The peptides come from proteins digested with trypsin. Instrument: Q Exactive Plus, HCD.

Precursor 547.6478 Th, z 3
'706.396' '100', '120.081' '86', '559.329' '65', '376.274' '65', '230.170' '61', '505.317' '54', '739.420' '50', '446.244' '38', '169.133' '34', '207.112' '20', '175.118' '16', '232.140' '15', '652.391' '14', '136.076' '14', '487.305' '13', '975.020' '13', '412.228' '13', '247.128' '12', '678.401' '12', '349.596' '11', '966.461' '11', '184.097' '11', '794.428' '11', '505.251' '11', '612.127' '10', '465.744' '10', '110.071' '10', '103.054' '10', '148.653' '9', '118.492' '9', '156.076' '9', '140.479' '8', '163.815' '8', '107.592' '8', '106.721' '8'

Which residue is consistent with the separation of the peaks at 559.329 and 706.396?
The observed gap, 147.067, agrees with the residue mass of phenylalanine (F), 147.068.

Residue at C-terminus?
The residue is lysine (K).

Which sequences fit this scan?
[TMT6plex]-SELFPVSFEK[TMT6plex] 99%

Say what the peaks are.
m/z 376.274: y1+
m/z 505.317: y2+
m/z 652.391: y3+
m/z 739.420: y4+
m/z 446.244: b2+
m/z 559.329: b3+
m/z 706.396: b4+
m/z 487.305: y2-H2O+
m/z 678.401: a4+
m/z 120.081: imm F
m/z 230.170: intact tag

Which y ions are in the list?
y1, y2, y3 and y4.

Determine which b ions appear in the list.
b2, b3 and b4.